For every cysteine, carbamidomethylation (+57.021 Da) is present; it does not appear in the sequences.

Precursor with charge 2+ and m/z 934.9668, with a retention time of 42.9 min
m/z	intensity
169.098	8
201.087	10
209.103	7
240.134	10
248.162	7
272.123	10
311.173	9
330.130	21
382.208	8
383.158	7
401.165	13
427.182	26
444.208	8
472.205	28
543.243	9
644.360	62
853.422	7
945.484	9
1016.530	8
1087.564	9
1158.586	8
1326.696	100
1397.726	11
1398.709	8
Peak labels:
y2 +TK 248.162
y6 644.360
y9 +TAE 945.484
y10 +A 1016.530
y11 +A 1087.564
y12 +A 1158.586
y14 +PA 1326.696
y15 +A 1397.726
b2 +AE 201.087
b3 +E 330.130
b4 +A 401.165
b5 +A 472.205
b6 +A 543.243
b4-18 383.158
a5 444.208
internal AP 169.098
internal AAP 240.134
internal EAA 272.123
internal AAAP 311.173
internal PAAAA 382.208
Putative IDs:
  AEEAAAPAAAATAEPAVETK: 0.99
Molecular formula: C79H129N21O31; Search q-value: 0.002; Species: Solanum lycopersicum; Measured neutral mass: 1867.919 Da; Peptide ends: one end was not made by the enzyme; Order not shown by the fragments: A1-E2, P7-A8, T12-E14, P15-E18, T19-K20

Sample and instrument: This sample is of Solanum lycopersicum origin. The sample: strain: Micro-Tom; material: stamens from 10 mm floral buds. The peptides result from digestion with trypsin. Spectra from Q Exactive.